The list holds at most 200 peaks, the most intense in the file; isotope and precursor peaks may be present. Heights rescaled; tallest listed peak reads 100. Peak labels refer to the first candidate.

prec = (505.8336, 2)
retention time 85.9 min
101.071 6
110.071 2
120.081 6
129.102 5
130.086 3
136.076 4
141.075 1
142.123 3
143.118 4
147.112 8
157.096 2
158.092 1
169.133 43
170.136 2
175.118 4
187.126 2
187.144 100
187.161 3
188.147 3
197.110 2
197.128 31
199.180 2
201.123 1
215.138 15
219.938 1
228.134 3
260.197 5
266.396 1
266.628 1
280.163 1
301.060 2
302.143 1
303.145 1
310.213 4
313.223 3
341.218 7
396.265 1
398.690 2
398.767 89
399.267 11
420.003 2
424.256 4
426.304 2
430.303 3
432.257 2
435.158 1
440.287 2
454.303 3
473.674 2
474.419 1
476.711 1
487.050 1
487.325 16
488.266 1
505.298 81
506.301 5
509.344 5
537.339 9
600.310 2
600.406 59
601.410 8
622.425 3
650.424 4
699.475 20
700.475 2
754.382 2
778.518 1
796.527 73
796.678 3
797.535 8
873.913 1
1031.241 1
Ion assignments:
m/z 147.112: y1
m/z 260.197: y2
m/z 430.303: y4
m/z 487.325: y5
m/z 600.406: y6
m/z 699.475: y7
m/z 796.527: y8
m/z 398.767: y8^2
m/z 215.138: b2
m/z 129.102: y1-H2O
m/z 130.086: y1-NH3
m/z 197.128: b2-H2O
m/z 187.144: a2
m/z 228.134: internal IGG
m/z 310.213: internal IPV
m/z 341.218: internal IGGL
m/z 424.256: internal PVIGG
m/z 537.339: internal PVIGGL
m/z 188.147: a2 13C
m/z 399.267: y8^2 13C
m/z 601.410: y6 13C
m/z 700.475: y7 13C
m/z 797.535: y8 13C
Leading candidate: TIPVIGGLLK (confidence 0.99)
Chemical formula: C48H87N11O12
Monoisotopic mass: 1009.6536 Da
Precursor mass error: -0.9 ppm
Backbone bonds with an ion: 7 of 9
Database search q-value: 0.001
Protein: sterol 14alpha-demethylase (AXG93_2035s1310, A0A176VPB2)
Organism: Marchantia polymorpha

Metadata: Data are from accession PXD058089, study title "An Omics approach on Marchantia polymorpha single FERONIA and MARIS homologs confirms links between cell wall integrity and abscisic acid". The sample comes from Marchantia polymorpha. The sample: run type: fraction series; material: thallus with rhizoids; pooled conditions: Tak-1, Tak-2, Mpfer-1, Mpmri-1; extract: strong cation exchange fractionation; fraction: SCX fraction 7. The enzyme used for digestion was trypsin. Run on Q Exactive Plus, fragmented with HCD.